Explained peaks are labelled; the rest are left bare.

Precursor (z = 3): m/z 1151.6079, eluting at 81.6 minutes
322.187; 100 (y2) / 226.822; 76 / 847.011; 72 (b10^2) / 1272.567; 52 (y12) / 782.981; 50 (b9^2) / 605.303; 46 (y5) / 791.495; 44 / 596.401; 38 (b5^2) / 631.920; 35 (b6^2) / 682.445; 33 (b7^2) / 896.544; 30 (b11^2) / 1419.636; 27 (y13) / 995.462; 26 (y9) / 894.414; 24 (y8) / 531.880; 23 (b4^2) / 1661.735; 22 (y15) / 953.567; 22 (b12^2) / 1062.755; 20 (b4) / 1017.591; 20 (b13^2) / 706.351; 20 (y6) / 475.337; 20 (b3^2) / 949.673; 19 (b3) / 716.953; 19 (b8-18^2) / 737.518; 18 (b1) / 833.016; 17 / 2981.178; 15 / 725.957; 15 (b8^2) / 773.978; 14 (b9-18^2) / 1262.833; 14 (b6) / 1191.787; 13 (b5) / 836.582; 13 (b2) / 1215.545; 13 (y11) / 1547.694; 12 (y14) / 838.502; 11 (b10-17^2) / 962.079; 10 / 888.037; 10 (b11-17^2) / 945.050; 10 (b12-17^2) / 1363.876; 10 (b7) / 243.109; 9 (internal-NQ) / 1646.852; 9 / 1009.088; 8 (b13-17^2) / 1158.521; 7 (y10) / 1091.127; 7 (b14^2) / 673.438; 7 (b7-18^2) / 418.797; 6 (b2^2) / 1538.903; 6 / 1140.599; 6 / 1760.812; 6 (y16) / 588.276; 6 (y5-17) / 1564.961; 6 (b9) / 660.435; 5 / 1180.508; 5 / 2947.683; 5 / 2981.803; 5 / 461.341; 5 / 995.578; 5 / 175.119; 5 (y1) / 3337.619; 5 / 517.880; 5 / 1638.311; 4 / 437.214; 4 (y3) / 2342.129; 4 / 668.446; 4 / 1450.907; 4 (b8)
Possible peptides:
- (tmtpro)-K(tmtpro)VLIEATSNQVNQFGGYTGMTPADFR (confident)
Mods: a TMTpro tag on the N-terminus and a TMTpro tag on K1; Elemental formula: C141[13C]14H244N36[15N]4O46S; Precursor error: -1.1 ppm; Bonds covered: 23 of 25; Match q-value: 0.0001

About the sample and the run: Digestion enzyme: trypsin. Data were collected on Orbitrap Fusion Lumos.